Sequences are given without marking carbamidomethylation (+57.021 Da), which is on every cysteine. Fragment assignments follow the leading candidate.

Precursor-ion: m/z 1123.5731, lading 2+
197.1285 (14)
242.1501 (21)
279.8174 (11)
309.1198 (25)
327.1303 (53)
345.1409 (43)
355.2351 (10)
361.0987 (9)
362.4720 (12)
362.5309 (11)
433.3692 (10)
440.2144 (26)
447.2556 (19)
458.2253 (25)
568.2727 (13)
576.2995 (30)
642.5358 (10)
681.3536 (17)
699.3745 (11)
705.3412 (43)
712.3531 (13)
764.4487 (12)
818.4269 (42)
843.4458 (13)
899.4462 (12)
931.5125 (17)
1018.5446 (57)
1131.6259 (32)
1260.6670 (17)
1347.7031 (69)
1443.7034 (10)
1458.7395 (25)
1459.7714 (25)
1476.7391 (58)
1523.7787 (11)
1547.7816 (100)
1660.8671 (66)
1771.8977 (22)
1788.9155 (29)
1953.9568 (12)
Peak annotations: {"internal QI": 242.1501, "b3-H2O": 327.1303, "b3": 345.1409, "internal IQL": 355.2351, "b4-H2O": 440.2144, "y4": 447.2556, "b4": 458.2253, "b5-H2O": 568.2727, "y5": 576.2995, "b6-H2O": 681.3536, "b6": 699.3745, "y6": 705.3412, "y7": 818.4269, "b8": 899.4462, "y8": 931.5125, "y9": 1018.5446, "y10": 1131.6259, "y11": 1260.6670, "y12": 1347.7031, "y13-H2O": 1458.7395, "y13": 1476.7391, "y14": 1547.7816, "y15": 1660.8671, "y16-NH3": 1771.8977, "y16": 1788.9155}
Best candidate: ESQIQLAESELSLLEETQAK (99%)
Mods: none | Monoisotopic mass: 2245.1325 Da | Error: -0.4 ppm | Cleavages seen: 14 of 19 | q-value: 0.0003 | Protein match: Structural maintenance of chromosomes protein 4 (SMC4, Q12267) | Residues: 569-588

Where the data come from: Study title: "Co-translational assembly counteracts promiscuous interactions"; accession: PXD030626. Source species: Saccharomyces cerevisiae. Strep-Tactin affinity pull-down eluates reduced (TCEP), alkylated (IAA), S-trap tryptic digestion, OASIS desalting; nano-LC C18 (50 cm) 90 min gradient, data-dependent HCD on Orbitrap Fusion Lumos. Sample conditions: material: affinity pull-down eluate. The proteins were cleaved with trypsin. MS/MS acquired on Orbitrap Fusion Lumos. These are deconvoluted peaks, so an ion of higher charge, the precursor included, can appear at its 1+ m/z.